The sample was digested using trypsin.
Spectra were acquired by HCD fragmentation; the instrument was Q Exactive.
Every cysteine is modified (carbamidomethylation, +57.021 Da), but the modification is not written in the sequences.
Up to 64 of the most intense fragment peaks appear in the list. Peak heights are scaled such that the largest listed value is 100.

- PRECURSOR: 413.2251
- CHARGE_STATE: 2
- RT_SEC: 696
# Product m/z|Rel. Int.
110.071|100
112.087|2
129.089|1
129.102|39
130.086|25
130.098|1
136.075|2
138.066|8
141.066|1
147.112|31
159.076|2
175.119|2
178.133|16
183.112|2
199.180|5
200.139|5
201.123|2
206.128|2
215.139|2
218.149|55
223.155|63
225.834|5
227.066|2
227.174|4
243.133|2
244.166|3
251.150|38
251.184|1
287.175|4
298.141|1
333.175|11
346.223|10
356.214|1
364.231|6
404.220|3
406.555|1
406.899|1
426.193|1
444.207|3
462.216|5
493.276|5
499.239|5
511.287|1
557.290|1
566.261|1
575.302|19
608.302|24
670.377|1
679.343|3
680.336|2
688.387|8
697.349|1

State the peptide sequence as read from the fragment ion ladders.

Since the precursor at m/z 413.2251 has charge 2+, its neutral mass is 824.436 Da.

y series, read from the C-terminus, starting from water plus a proton (19.018):
y1 147.112: +128.094 = K
y2 218.149: +71.037 = A
y3 333.175: +115.026 = maybe D
y4 462.216: +129.041 = E
y5 575.302: +113.086 = L/I
y6 688.387: +113.085 = L/I
MH+ exceeds the last y ion by 137.06, corresponding to H

Take a proton (1.007) as the start and read the b series from the N-terminus:
b2 251.150: +250.143 = maybe H + L/I; order not shown
b3 364.231: +113.081 = L/I
b4 493.276: +129.045 = E
b5 608.302: +115.026 = maybe D
b6 679.343: +71.041 = A
Last b -> MH+ - H2O (whole peptide): 128.09 = K

What the steps support is HLLE<115.026>AK; they leave the rest open. Read L as L or I.

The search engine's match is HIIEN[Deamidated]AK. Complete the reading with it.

115.026 = N[Deamidated] (calculated 115.027)
Total: 824.439 Da calculated, 824.436 Da from the precursor.

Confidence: 99%
Labelled peaks: 147.112 y1 +K, 218.149 y2 +A, 333.175 y3 +N[Deamidated], 462.216 y4 +E, 575.302 y5 +I, 688.387 y6 +I, 251.150 b2 +HI, 364.231 b3 +I, 493.276 b4 +E, 608.302 b5 +N[Deamidated], 679.343 b6 +A, 129.102 y1-H2O, 130.086 y1-NH3, 200.139 y2-H2O, 201.123 y2-NH3, 444.207 y4-H2O, 557.290 y5-H2O, 670.377 y6-H2O, 346.223 b3-H2O, 223.155 a2, 404.220 p-H2O 2+, 199.180 int(II-CO), 215.139 int(IE-CO), 227.174 int(II), 243.133 int(IE), 356.214 int(IIE), 110.071 imm H